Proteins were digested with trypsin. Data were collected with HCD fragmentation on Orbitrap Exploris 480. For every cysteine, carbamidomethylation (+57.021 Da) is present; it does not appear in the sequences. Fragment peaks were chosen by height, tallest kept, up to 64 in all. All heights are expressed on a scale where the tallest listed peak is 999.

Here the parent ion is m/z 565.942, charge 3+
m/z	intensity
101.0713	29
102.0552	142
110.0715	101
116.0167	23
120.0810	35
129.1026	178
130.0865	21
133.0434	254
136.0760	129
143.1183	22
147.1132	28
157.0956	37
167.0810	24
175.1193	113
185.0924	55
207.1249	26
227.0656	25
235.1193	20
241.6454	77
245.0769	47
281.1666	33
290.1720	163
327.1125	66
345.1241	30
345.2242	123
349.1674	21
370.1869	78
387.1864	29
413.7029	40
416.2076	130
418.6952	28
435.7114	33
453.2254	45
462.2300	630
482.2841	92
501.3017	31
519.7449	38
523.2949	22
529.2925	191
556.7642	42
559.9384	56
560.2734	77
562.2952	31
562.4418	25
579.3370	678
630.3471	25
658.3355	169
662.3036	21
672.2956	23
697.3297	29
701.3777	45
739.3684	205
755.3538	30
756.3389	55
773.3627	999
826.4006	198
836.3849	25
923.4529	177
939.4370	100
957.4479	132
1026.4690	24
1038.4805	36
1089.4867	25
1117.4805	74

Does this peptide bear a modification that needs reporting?
No reportable modification.

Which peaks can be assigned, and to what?
  175.1193 y1 +R
  345.2242 y3 +GI
  482.2841 y4 +H
  241.6454 y4²⁺
  579.3370 y5 +P
  290.1720 y5²⁺
  739.3684 y6 +C
  370.1869 y6²⁺
  826.4006 y7 +S
  413.7029 y7²⁺
  923.4529 y8 +P
  462.2300 y8²⁺
  1038.4805 y9 +D
  519.7449 y9²⁺
  416.2076 b4
  529.2925 b5 +I
  658.3355 b6 +E
  773.3627 b7 +D
  387.1864 b7²⁺
  435.7114 b8²⁺ +P
  957.4479 b9 +S
  1117.4805 b10 +C
  453.2254 y8-H2O²⁺
  755.3538 b7-H2O
  756.3389 b7-NH3
  939.4370 b9-H2O
  1089.4867 a10
  559.9384 p-H2O³⁺
  157.0956 PS-CO internal
  167.0810 PS-H2O internal
  185.0924 PS internal
  207.1249 PH-CO internal
  227.0656 ED-H2O internal
  235.1193 PH internal
  245.0769 ED internal
  327.1125 PSC-H2O internal
  345.1241 PSC internal
  102.0552 immonium E
  110.0715 immonium H
  133.0434 immonium C(cam)
  560.2734 p-H2O³⁺ 13C

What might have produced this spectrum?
{"RGMAIEDPSCPHGIR": "secure, 99%"}

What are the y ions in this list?
y1, y3, y4, y5, y6, y7, y8 and y9.

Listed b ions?
b4, b5, b6, b7, b8, b9 and b10.

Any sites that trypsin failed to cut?
Cleavage was missed after R1, for a total of 1.